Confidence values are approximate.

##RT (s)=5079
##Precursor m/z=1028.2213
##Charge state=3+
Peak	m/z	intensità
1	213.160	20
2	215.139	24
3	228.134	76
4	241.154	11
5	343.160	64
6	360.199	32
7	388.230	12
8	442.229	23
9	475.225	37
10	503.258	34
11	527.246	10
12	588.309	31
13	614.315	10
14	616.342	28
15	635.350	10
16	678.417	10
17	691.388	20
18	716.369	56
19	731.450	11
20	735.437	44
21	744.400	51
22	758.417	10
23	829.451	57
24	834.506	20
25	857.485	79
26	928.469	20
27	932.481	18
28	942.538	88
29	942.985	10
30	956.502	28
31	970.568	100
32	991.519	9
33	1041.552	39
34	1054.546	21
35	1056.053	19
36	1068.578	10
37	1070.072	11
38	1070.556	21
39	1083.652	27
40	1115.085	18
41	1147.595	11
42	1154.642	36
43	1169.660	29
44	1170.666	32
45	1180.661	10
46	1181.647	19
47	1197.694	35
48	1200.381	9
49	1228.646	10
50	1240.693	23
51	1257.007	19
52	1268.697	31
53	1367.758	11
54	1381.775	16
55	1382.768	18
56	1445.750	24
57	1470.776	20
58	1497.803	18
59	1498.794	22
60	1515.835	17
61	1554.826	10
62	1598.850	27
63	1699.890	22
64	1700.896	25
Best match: IIEDLRAQ(deam)IFANTVDNARIVLQIDNAR (45%); IIEDLRAQIFANTVDNARIVLQIDNAR isolated at M+1 (15%); IIEDLRAQIFAN(deam)TVDNARIVLQIDNAR (15%); IIEDLRAQIFANTVDN(deam)ARIVLQIDNAR (15%)
Source protein: Keratin, type I cytoskeletal 18 (KRT18, P05783)
Location: 132-158
Organism: Homo sapiens
Neutral mass: 3081.642 Da
Fragment annotation (best match):
343.160  int(IDN)
360.199  y3
475.225  y4
588.309  y5
716.369  y6
829.451  y7
1197.694  y10
1382.768  y12
1497.803  y13
1498.794  y13 M+1
1700.896  b15

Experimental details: The sample under study is from Homo sapiens. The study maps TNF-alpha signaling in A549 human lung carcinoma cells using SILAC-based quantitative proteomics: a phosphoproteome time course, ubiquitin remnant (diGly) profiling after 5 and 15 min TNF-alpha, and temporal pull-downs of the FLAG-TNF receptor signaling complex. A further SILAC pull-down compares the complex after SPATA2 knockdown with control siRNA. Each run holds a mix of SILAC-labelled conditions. Experimental condition: strain: A549; material: cells; treatment: TNF-alpha; extract: FLAG-TNF receptor complex pull-down, in-gel digestion; method: SILAC labelling; fraction: 1. The digesting enzyme was trypsin. Fragmented using HCD.